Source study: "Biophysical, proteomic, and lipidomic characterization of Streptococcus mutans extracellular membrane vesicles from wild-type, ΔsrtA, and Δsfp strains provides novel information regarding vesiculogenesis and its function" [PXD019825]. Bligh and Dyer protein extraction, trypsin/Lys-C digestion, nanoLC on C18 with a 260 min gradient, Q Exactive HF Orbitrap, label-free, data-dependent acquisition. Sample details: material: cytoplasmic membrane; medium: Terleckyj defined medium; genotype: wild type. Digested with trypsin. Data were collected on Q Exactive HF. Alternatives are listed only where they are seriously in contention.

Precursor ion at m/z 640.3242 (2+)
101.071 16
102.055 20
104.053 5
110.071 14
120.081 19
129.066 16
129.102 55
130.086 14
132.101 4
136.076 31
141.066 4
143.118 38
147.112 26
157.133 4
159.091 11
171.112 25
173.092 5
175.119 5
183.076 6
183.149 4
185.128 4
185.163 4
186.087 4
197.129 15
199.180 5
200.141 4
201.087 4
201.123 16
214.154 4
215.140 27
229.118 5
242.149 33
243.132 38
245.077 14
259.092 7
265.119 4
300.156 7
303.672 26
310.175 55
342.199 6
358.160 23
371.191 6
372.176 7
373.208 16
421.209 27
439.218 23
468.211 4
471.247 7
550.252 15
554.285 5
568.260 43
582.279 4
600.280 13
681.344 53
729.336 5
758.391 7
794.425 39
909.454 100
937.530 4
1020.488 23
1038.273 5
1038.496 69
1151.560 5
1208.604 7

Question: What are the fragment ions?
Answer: y1 (147.112) | y2 (310.175) | y3 (439.218) | y4 (568.260) | y5 (681.344) | y6 (794.425) | y7 (909.454) | y8 (1038.496) | y10 (1208.604) | b2 (129.066) | b3 (242.149) | b4 (371.191) | y1-18 (129.102) | y1-17 (130.086) | y3-18 (421.209) | y4-18 (550.252) | y8-18 (1020.488) | b5-18 (468.211) | a2 (101.071) | a3 (214.154) | int GL-28 (143.118) | int GL (171.112) | int DL-28 (201.123) | int LE-28 (215.140) | int DL (229.118) | int LE (243.132) | int ED (245.077) | int EE (259.092) | int GLE (300.156) | int DLL (342.199) | int LED (358.160) | int LEE (372.176) | int LEDL (471.247) | Imm-E (102.055) | Imm-Y (136.076)

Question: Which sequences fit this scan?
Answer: AGLEDLLEEYK
Estimated confidence: 99%

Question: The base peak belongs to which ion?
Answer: The annotation at m/z 909.454 is y7, which stands for the last 7 residues (DLLEEYK), charge 1+.

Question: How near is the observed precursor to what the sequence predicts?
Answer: Taking 640.3245 as the calculated m/z, the error equals -0.4 ppm.

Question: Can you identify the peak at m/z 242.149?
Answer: For m/z 242.149, the assignment is b3: the first 3 residues (AGL), charge 1+.

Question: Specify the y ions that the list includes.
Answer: y1, y2, y3, y4, y5, y6, y7, y8 and y10.